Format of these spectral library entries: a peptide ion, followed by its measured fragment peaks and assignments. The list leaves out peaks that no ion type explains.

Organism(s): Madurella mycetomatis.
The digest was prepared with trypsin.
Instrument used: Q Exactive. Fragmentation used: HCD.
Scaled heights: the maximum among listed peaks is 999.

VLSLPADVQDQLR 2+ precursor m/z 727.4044
1. 141.102	78 internal PA-CO
2. 158.093	40 y1-NH3
3. 169.097	73 internal PA
4. 173.129	92 internal LS-CO
5. 175.119	156 y1
6. 183.149	75 internal LP-CO
7. 185.165	349 a2
8. 201.124	101 internal LS
9. 211.144	63 internal LP
10. 213.160	408 b2
11. 282.181	537 b3-H2O
12. 284.123	175 internal PAD
13. 286.140	87 internal ADV
14. 300.192	217 b3
15. 383.194	77 internal PADV
16. 416.262	302 y3
17. 514.259	54 y4-NH3
18. 521.272	63 y9²⁺
19. 531.288	73 y4
20. 659.347	129 y5
21. 758.415	403 y6
22. 873.438	219 y7
23. 944.480	247 y8
24. 1024.511	63 y9-NH3
25. 1041.533	999 y9
26. 1154.615	44 y10
27. 1241.645	194 y11
Reliability: 99%

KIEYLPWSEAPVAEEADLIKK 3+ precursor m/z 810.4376
1. 147.112	287 y1
2. 159.091	539 Imm-W
3. 268.165	316 internal APV
4. 275.208	329 y2
5. 300.156	203 internal VAE
6. 330.130	175 internal AEE
7. 388.291	243 y3
8. 397.210	199 internal EAPV
9. 406.195	255 internal IEY
10. 429.195	186 internal VAEE
11. 500.216	400 internal PWSE
12. 501.373	186 y4
13. 526.247	223 internal PVAEE
14. 565.292	175 b9-NH3²⁺
15. 571.250	386 internal PWSEA
16. 616.395	210 y5
17. 647.379	999 b5
18. 816.486	226 y7
19. 945.530	312 y8
20. 999.530	400 b8-H2O
21. 1000.516	230 b8-NH3
22. 1016.570	829 y9
23. 1146.575	275 b9
24. 1212.682	783 y11
25. 1217.607	247 b10
Reliability: 99%

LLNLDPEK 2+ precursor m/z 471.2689
1. 147.113	412 y1
2. 199.181	430 a2
3. 227.175	85 b2
4. 258.144	146 y2-H2O
5. 276.156	77 y2
6. 324.119	32 internal DPE-H2O
7. 342.130	36 internal DPE
8. 343.161	51 internal NLD
9. 355.198	43 y3-H2O
10. 373.208	999 y3
11. 488.236	146 y4
12. 601.324	45 y5
13. 715.362	195 y6
14. 828.447	76 y7
Reliability: 99%